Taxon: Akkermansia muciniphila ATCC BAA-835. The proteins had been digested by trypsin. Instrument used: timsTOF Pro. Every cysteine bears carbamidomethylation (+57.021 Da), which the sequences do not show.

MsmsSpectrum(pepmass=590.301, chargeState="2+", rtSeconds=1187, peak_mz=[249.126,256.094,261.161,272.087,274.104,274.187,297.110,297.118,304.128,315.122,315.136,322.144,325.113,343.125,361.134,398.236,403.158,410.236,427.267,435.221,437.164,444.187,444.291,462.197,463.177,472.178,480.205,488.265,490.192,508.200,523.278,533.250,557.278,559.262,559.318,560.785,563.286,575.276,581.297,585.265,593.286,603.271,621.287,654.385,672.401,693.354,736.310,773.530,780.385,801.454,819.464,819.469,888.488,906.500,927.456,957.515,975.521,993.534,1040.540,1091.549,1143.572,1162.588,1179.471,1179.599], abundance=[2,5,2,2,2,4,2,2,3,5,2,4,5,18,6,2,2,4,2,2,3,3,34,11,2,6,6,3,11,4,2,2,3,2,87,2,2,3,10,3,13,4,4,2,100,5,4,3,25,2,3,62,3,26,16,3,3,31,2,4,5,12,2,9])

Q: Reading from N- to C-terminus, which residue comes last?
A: It is arginine (R).

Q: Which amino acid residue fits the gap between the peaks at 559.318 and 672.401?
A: Gap: 113.083 | Match: leucine or isoleucine (L/I) | Residue mass: 113.084

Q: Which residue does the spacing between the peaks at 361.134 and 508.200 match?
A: That is a gap of 147.066, so it matches phenylalanine (F) (residue mass 147.068).

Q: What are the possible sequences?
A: ADSSFLDGIVR (prob. 99%)

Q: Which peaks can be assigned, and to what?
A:
* 274.187 = y2+
* 444.291 = y4+
* 559.318 = y5+
* 672.401 = y6+
* 819.469 = y7+
* 410.236 = y7++
* 906.500 = y8+
* 993.534 = y9+
* 274.104 = b3+
* 361.134 = b4+
* 508.200 = b5+
* 621.287 = b6+
* 736.310 = b7+
* 427.267 = y4-NH3+
* 654.385 = y6-H2O+
* 801.454 = y7-H2O+
* 888.488 = y8-H2O+
* 975.521 = y9-H2O+
* 488.265 = y9-H2O++
* 256.094 = b3-H2O+
* 343.125 = b4-H2O+
* 490.192 = b5-H2O+
* 603.271 = b6-H2O+
* 480.205 = a5+
* 581.297 = p-H2O++
* 1179.599 = p+
* 261.161 = int FL
* 435.221 = int SSFL
* 437.164 = int DSSF

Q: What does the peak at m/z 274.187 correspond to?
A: The peak at m/z 274.187 comes from y2+, that is, the last 2 residues (VR), charge 1+.

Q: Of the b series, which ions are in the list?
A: b3, b4, b5, b6 and b7.

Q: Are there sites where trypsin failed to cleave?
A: It has none.